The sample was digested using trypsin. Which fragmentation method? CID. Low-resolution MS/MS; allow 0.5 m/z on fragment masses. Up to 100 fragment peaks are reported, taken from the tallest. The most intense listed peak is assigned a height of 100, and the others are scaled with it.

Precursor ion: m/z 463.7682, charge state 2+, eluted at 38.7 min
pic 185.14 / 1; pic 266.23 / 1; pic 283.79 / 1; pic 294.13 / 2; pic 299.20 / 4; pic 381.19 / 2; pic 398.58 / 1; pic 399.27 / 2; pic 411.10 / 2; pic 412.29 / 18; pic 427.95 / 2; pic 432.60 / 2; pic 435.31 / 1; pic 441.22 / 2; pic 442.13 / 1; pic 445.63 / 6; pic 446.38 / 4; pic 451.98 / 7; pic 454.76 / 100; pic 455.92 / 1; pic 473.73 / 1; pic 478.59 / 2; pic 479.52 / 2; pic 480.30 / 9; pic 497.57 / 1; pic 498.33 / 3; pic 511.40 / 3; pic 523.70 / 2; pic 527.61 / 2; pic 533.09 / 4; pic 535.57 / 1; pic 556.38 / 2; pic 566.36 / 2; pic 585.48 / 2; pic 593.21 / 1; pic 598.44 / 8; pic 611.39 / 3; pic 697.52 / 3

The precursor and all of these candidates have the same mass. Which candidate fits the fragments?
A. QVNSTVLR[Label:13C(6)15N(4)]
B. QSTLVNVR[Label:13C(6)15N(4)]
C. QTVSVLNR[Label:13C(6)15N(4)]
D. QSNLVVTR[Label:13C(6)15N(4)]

C - QTVSVLNR[Label:13C(6)15N(4)]. b and y ion matches: 4 for A, 5 for B, 7 for C and 3 for D.

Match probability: 99%
Marked peaks: y2 at 299.20; y3 at 412.29; y4 at 511.40; y5 at 598.44; y6 at 697.52; b5-NH3 at 498.33; b6-NH3 at 611.39; precursor-H2O++ at 454.76